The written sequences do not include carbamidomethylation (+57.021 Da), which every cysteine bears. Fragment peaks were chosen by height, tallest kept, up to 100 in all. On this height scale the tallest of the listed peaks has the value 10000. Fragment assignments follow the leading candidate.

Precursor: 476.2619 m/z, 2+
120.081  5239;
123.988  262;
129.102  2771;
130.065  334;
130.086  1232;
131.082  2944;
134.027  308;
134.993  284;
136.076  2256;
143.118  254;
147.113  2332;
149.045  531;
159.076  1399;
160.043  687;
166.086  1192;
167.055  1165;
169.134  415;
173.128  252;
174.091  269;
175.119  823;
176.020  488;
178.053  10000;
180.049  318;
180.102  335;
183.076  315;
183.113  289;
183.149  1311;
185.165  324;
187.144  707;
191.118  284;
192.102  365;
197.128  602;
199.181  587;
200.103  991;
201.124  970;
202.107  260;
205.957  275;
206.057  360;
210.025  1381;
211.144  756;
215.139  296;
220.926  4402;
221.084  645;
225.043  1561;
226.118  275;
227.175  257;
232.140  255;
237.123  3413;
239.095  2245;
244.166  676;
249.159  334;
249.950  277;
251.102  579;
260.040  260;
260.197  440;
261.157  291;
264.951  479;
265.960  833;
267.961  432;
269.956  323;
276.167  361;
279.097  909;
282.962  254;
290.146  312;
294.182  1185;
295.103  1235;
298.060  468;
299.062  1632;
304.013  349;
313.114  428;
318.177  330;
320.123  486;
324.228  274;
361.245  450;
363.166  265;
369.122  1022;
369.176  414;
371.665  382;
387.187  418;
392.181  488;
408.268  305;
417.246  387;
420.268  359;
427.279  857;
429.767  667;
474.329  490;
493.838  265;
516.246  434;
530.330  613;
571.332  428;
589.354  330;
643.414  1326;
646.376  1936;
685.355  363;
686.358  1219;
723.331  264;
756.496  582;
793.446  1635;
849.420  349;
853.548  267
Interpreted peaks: 147.11 -> y1 +K | 260.20 -> y2 +I | 361.25 -> y3 +T | 474.33 -> y4 +L | 589.35 -> y5 +D | 646.38 -> y6 +G | 793.45 -> y7 +F | 159.08 -> b2 +SA | 363.17 -> b4 +FG | 129.10 -> y1-H2O | 130.09 -> y1-NH3 | 131.08 -> a2 | 320.12 -> internal-FGD | 387.19 -> internal-GDLT | 120.08 -> imm. F
Call: SAFGDLTIK (almost certain)
PTMs: none
Calculated monoisotopic mass: 950.5073 Da
Error: +2.0 ppm
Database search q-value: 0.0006
Observed mass: 950.509 Da
Order not shown by the fragments: S1-A2

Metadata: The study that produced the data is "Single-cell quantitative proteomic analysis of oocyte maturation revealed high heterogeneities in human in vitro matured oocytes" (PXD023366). Sample: Homo sapiens. The sample: material: oocyte (single cell); time: germinal vesicle stage; treatment: none (immature). Cleavage enzyme: trypsin. Acquisition details: instrument Q Exactive HF, fragmentation HCD.